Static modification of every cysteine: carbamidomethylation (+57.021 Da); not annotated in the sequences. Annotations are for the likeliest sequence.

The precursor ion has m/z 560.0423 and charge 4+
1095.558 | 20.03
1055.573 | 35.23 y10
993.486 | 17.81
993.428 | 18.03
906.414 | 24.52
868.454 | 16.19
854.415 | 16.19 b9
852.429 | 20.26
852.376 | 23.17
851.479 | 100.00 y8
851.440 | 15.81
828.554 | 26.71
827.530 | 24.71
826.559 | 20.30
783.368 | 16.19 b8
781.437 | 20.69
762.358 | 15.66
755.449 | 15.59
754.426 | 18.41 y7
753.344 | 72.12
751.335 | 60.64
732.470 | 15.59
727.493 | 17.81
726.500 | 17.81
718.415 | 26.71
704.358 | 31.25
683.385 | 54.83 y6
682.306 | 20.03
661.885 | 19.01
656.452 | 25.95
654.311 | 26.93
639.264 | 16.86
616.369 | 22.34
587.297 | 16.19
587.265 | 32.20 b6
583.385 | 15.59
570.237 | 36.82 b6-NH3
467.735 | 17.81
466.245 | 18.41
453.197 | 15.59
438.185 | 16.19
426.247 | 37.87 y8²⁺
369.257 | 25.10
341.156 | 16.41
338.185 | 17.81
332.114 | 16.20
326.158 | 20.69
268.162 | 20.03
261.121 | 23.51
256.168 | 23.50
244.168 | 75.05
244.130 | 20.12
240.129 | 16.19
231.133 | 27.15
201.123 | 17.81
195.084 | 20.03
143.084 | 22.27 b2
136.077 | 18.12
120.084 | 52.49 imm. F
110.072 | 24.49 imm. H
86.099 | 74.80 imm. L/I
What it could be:
#1 AAGCNIPVASVAAGFPAGQTHLK 0.90
Modified residues: only the fixed ones
Chemical formula: C98H157N29O29S
Precursor mass error: -1.0 ppm
Intensity explained: 32%
Neutral mass: 2236.140 Da
Order not fixed by the main ion series: G3-I6, P7-V8, S10-A13, G14-F15, G18-K23

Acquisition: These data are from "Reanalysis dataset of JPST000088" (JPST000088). This one is from Homo sapiens. Human dermal fibroblast proteome digested, analysed without prefractionation on a two-meter-long monolithic silica C18 capillary column coupled to a TripleTOF 5600; searched with ProteinPilot, X!Tandem and Comet at 1% FDR. The digesting enzyme was trypsin. The mass spectrometer was TripleTOF 5600.